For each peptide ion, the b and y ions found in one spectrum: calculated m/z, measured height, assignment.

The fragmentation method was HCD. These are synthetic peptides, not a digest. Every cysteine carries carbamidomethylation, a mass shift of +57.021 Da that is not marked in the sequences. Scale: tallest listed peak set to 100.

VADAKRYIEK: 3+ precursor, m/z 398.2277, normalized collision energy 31
    907.536[2] = y7
    836.499[3] = y6
    708.404[4] = y5
    552.303[2] = y4
    547.304[100] = y9^2
    511.785[45] = y8^2
    454.272[40] = y7^2
    418.753[3] = y6^2
    276.155[8] = y2
    171.113[10] = b2
    147.113[19] = y1

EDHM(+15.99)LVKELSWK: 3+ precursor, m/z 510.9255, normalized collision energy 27
    790.446[59] = y6
    741.324[36] = b6
    701.363[20] = y11^2
    692.832[14] = b11^2
    662.351[100] = y5
    643.850[62] = y10^2
    642.255[24] = b5
    575.320[45] = y9^2
    556.276[4] = b9^2
    533.308[50] = y4
    529.171[10] = b4
    501.803[16] = y8^2
    499.734[10] = b8^2
    445.261[4] = y7^2
    420.224[37] = y3
    395.727[41] = y6^2
    382.136[11] = b3
    333.192[18] = y2
    245.077[11] = b2
    147.113[53] = y1

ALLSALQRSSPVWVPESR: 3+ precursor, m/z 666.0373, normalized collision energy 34
    1409.790[2] = b13
    1223.711[10] = b12
    1143.579[5] = y10
    1124.642[1] = b11
    1056.547[4] = y9
    1027.589[14] = b10
    969.515[19] = y8
    940.557[2] = b9
    906.492[71] = y16^2
    872.462[7] = y7
    853.525[2] = b8
    849.950[100] = y15^2
    806.434[29] = y14^2
    773.394[47] = y6
    770.915[29] = y13^2
    714.373[15] = y12^2
    705.399[3] = b13^2
    650.344[5] = y11^2
    587.315[23] = y5
    488.246[78] = y4
    485.261[2] = y8^2
    456.282[3] = b5
    427.266[1] = b8^2
    391.194[3] = y3
    385.245[4] = b4
    298.213[7] = b3
    262.151[38] = y2
    244.627[10] = y4^2
    185.128[49] = b2
    175.119[10] = y1

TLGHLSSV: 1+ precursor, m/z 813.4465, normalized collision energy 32
    712.399[3] = y7
    696.367[9] = b7
    609.336[25] = b6
    599.315[22] = y6
    542.293[18] = y5
    522.303[68] = b5
    409.219[100] = b4
    405.234[1] = y4
    272.160[2] = b3
    215.139[2] = b2
    205.118[4] = y2

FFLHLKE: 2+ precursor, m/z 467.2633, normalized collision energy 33
    786.451[51] = y6
    658.371[13] = b5
    639.382[100] = y5
    545.287[23] = b4
    526.298[87] = y4
    408.228[3] = b3
    393.729[20] = y6^2
    389.239[53] = y3
    320.195[18] = y5^2
    295.144[53] = b2
    276.155[46] = y2
    263.653[13] = y4^2
    148.060[44] = y1

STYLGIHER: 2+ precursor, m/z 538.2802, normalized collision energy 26
    901.441[3] = b8
    887.473[37] = y7
    772.399[2] = b7
    724.410[48] = y6
    635.340[2] = b6
    611.326[100] = y5
    554.305[10] = y4
    522.256[4] = b5
    494.764[9] = y8^2
    465.234[5] = b4
    444.240[49] = y7^2
    441.220[20] = y3
    362.709[10] = y6^2
    352.150[24] = b3
    306.167[2] = y5^2
    304.162[6] = y2
    189.087[13] = b2
    175.119[5] = y1

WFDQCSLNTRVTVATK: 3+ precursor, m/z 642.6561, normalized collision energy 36
    1349.721[26] = y12
    1189.690[32] = y11
    989.574[36] = y9
    875.531[14] = y8
    870.441[25] = y15^2
    796.907[47] = y14^2
    774.483[13] = y7
    739.393[33] = y13^2
    675.364[41] = y12^2
    618.382[10] = y6
    595.349[20] = y11^2
    551.833[4] = y10^2
    519.314[13] = y5
    495.291[12] = y9^2
    449.182[9] = b3
    418.266[14] = y4
    334.155[17] = b2
    319.198[63] = y3
    248.160[100] = y2
    147.113[85] = y1

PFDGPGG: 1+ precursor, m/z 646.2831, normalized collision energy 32
    549.230[23] = y6
    417.177[63] = b4
    402.162[23] = y5
    360.155[67] = b3
    287.135[51] = y4
    245.128[22] = b2
    230.114[100] = y3

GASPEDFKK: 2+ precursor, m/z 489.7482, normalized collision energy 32
    850.430[26] = y7
    763.398[75] = y6
    666.346[22] = y5
    537.303[18] = y4
    425.719[54] = y7^2
    422.276[15] = y3
    382.203[100] = y6^2
    275.208[7] = y2
    216.098[21] = b3
    147.113[20] = y1
    129.066[28] = b2

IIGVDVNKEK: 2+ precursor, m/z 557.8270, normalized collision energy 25
    1001.563[6] = y9
    968.541[3] = b9
    888.479[100] = y8
    831.457[5] = y7
    732.389[18] = y6
    617.362[6] = y5
    518.293[3] = y4
    501.285[29] = y9^2
    498.292[3] = b5
    444.743[32] = y8^2
    383.265[3] = b4
    284.197[9] = b3
    227.175[29] = b2
    147.113[5] = y1

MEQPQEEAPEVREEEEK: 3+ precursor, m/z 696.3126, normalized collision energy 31
    1601.729[3] = y13
    1473.670[10] = y12
    1424.647[2] = b12
    1215.585[9] = y10
    1144.548[25] = y9
    978.445[3] = y16^2
    918.453[5] = y7
    849.894[100] = y14^2
    841.870[3] = b14^2
    819.384[5] = y6
    801.368[12] = y13^2
    777.349[4] = b13^2
    737.339[13] = y12^2
    672.818[8] = y11^2
    608.296[16] = y10^2
    572.778[18] = y9^2
    459.730[6] = y7^2
    405.198[4] = y3
    389.149[15] = b3
    276.155[8] = y2
    261.090[26] = b2
    147.113[9] = y1

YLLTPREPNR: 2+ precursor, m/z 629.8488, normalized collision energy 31
    1084.579[35] = b9
    982.543[6] = y8
    873.483[56] = b7
    869.459[6] = y7
    768.411[11] = y6
    744.440[5] = b6
    548.317[12] = y9^2
    515.257[6] = y4
    491.775[5] = y8^2
    491.286[14] = b4
    435.233[6] = y7^2
    390.239[20] = b3
    386.215[100] = y3
    384.709[13] = y6^2
    277.155[79] = b2
    175.119[59] = y1

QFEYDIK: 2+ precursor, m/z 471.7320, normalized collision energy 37
    814.398[2] = y6
    667.330[15] = y5
    538.287[22] = y4
    405.177[2] = b3
    375.224[22] = y3
    276.134[4] = b2
    260.197[100] = y2
    147.113[98] = y1

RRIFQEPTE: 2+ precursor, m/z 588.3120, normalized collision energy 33
    1019.516[3] = y8
    830.463[19] = b6
    701.421[12] = b5
    573.362[12] = b4
    514.785[16] = b8^2
    475.203[3] = y4
    464.262[29] = b7^2
    415.735[100] = b6^2
    351.214[18] = b5^2
    346.161[69] = y3
    313.210[3] = b2
    287.185[6] = b4^2
    249.108[30] = y2
    148.060[12] = y1